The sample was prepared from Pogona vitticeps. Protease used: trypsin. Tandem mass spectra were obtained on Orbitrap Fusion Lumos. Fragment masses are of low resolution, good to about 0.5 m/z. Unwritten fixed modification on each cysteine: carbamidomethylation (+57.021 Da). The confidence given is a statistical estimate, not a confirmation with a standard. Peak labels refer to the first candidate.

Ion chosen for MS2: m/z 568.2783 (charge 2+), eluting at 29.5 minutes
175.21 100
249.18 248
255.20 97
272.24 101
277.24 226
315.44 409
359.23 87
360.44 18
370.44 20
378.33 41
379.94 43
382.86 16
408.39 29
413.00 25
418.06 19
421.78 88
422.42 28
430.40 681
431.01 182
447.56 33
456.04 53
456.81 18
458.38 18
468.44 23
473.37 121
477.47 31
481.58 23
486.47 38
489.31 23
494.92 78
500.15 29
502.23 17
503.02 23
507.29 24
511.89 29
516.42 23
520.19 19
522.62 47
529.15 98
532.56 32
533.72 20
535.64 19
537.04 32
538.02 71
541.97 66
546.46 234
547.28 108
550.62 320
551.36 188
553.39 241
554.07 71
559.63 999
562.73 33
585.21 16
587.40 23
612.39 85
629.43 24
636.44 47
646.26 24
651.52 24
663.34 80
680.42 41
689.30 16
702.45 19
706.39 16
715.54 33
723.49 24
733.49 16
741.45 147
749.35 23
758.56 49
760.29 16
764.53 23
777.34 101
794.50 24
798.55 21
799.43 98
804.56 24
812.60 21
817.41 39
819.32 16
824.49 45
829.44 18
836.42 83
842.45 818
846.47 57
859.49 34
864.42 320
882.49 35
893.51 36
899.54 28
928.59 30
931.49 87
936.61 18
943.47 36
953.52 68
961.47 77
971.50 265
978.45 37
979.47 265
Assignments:
y1	175.21
a2	249.18
y2-NH3	255.20
y2	272.24
b2	277.24
y5^2	315.44
y3	359.23
b3	378.33
y7^2	430.40
y4	473.37
b4-H2O	489.31
b4	507.29
parent-H2O^2	559.63
y5-NH3	612.39
y5	629.43
b5-NH3	646.26
b5	663.34
y6-NH3	741.45
y6	758.56
b6	777.34
a7	836.42
y7-NH3	842.45
b7-H2O	846.47
y7	859.49
b7	864.42
b8-H2O	943.47
b8	961.47
y8-NH3	971.50
Leading candidate: FETERNSPR
Estimated probability: 99%
Formula: C47H74N16O17
Error: +0.2 ppm
Backbone bonds with an ion: 7 of 8
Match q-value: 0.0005
Observed mass: 1134.542 Da
Order not fixed by the main ion series: F1-E2